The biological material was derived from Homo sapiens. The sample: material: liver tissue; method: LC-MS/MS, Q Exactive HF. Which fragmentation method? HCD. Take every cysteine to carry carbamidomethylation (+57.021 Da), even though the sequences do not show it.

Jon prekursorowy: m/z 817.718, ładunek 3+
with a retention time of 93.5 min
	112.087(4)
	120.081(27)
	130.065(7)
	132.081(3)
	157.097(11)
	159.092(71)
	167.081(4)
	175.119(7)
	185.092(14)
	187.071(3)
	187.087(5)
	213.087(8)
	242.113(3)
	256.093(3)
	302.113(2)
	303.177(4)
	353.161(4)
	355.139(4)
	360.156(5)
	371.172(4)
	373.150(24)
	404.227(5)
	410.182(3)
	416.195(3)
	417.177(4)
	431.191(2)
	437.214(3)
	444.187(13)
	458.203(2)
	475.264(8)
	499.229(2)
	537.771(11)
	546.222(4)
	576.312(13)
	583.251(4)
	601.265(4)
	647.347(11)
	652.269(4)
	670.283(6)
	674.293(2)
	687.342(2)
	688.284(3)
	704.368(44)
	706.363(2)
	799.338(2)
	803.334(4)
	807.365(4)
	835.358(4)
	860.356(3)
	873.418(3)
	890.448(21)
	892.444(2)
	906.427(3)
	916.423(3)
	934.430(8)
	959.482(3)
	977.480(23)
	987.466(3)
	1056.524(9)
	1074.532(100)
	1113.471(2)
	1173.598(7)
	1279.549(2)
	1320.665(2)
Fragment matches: 112.087 imm R-NH3, 120.081 imm F, 157.097 PS-CO internal, 159.092 imm W, 167.081 PS-H2O internal, 175.119 y1, 185.092 PS internal, 187.071 b2, 213.087 PD internal, 242.113 GPS internal, 302.113 DW internal, 303.177 y3, 353.161 PSW-H2O internal, 355.139 b3-H2O, 360.156 PDF internal, 371.172 PSW internal, 373.150 b3, 404.227 y4, 416.195 a4, 417.177 PDFG internal, 431.191 APDF internal, 437.214 y9-NH3++, 444.187 b4, 475.264 y5, 499.229 PSWGA internal, 537.771 y11++, 576.312 y6, 601.265 PDFGPS internal, 647.347 y7, 687.342 y8-NH3, 704.368 y8, 803.334 b7, 860.356 b8, 873.418 y9-NH3, 890.448 y9, 977.480 y10, 1056.524 y11-H2O, 1074.532 y11, 1113.471 b11-H2O, 1173.598 y12, 1320.665 y13
Assignment: ADWAPDFGPSSFVPSWGATATGAR - 99%
Monoisotopic mass: 2450.1291 Da
Intensity explained: 85%
Cleavages seen: 17 of 23
Source protein: Formimidoyltransferase-cyclodeaminase (FTCD, O95954)
Position in protein: 156-179
Taxon: Homo sapiens
Observed mass: 2450.132 Da
Residues whose order the peaks leave open: A1-D2, P5-F7, P9-S11, G22-A23